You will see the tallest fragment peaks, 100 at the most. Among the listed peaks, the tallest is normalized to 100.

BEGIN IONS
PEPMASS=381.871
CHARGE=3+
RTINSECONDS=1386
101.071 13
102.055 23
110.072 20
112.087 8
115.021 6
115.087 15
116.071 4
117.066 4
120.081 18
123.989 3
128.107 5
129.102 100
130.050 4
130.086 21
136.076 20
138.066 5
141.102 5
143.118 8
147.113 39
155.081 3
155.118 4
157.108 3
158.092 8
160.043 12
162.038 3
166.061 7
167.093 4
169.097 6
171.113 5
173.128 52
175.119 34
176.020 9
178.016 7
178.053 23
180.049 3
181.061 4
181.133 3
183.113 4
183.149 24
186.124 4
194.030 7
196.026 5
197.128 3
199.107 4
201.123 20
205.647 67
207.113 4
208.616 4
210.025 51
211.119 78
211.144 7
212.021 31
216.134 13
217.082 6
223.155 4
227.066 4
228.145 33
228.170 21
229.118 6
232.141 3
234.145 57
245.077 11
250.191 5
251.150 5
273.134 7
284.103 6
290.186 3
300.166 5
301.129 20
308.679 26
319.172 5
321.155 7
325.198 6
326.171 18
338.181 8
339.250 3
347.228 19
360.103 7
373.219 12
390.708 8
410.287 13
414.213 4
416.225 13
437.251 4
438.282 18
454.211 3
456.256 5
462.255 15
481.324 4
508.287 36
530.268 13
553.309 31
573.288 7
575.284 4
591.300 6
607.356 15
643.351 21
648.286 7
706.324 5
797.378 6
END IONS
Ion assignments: y1 +K (147.113), y2 +S (234.145), y3 +L (347.228), y4 +D (462.255), y5 +E (591.300), y6 +D (706.324), b2 +AR (228.145), b3 +P (325.198), b4 +L (438.282), b5 +D (553.309), b7 +ED (797.378), y1-H2O (129.102), y1-NH3 (130.086), y2-H2O (216.134), y5-H2O (573.288), b2-NH3 (211.119), a4 (410.287), internal PLD (326.171), internal DED (360.103), Imm-E (102.055), Imm-R-NH3 (112.087)
Candidate: ARPLDEDLSK [99%]
PTMs: none
Monoisotopic mass: 1142.5932 Da
Share of listed intensity explained: 38%
Cleavages seen: 8 of 9
Measured neutral mass: 1142.591 Da

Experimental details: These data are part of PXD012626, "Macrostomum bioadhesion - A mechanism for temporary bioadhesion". This sample is of Macrostomum lignano origin. Sample details: strain: DV1; material: adhesive footprints. Cleavage enzyme: trypsin. Acquired on Q Exactive with HCD.